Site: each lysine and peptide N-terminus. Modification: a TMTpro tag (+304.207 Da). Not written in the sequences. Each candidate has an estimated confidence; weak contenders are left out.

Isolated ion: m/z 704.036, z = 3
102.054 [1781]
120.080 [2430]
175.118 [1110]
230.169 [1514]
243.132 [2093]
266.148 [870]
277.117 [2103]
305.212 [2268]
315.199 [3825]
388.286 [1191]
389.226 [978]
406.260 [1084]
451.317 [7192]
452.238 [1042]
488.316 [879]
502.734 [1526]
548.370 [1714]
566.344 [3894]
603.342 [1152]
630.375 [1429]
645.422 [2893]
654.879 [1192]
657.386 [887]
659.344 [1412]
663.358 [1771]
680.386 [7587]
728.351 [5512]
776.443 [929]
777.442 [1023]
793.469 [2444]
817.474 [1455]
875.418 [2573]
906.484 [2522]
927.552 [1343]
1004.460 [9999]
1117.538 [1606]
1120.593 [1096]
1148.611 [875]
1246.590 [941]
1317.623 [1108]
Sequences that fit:
- T(ph)LEFELEALNDK | 45%
Precursor neutral mass: 2109.086 Da
Explained peaks:
1004.460 b5
680.386 y3
451.317 y1
728.351 b3
566.344 y2
875.418 b4
906.484 b5-H3PO4
793.469 y4
120.080 imm. F
305.212 whole tag
277.117 internal EF
243.132 internal LE
102.054 imm. E
663.358 y3-NH3
1117.538 b6
630.375 b3-H3PO4
1317.623 b8
777.442 b4-H3PO4
1246.590 b7
776.443 y4-NH3
1148.611 b7-H3PO4

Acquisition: The digest was prepared with trypsin. Fragmentation = HCD.